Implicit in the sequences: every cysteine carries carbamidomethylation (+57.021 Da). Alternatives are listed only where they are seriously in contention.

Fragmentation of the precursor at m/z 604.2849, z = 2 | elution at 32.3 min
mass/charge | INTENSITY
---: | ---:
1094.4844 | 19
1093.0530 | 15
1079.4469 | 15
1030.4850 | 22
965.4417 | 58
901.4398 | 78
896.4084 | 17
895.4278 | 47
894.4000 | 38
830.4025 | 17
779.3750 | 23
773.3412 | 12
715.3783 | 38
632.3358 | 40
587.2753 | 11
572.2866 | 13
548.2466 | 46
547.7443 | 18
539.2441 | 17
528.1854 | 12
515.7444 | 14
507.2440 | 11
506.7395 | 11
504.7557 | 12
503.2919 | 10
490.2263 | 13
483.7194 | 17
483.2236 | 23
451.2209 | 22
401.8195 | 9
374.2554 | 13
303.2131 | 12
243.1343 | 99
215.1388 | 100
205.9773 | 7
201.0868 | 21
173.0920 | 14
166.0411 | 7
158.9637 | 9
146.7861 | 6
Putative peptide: IEADM[+15.9949]EEARK, high, 99%
Modifications: oxidation on M5
Formula: C48H82N14O20S
Theoretical neutral mass: 1206.5551 Da
Cleavages seen: 8 of 9
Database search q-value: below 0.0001
Observed mass: 1206.555 Da
Order not shown by the fragments: R9-K10
Ions assigned: [(173.0920, "int EA-CO"), (201.0868, "int EA"), (215.1388, "a2"), (243.1343, "b2"), (303.2131, "y2"), (374.2554, "y3"), (451.2209, "y8-CH4SO(2+)"), (483.2236, "y8(2+)"), (503.2919, "y4"), (515.7444, "y9-CH4SO(2+)"), (547.7443, "y9(2+)"), (572.2866, "parent-CH4SO(2+)"), (632.3358, "y5"), (715.3783, "y6-CH4SO"), (779.3750, "y6"), (830.4025, "y7-CH4SO"), (894.4000, "y7"), (901.4398, "y8-CH4SO"), (965.4417, "y8"), (1030.4850, "y9-CH4SO"), (1094.4844, "y9")]

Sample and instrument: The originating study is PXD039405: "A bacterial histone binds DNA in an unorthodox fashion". Sample conditions: organism: Bdellovibrio bacteriovorus; material: cells; extract: whole cell extract; method: Q Exactive, HCD, 120 min gradient. Proteolytic enzyme: trypsin. The fragmentation method was HCD.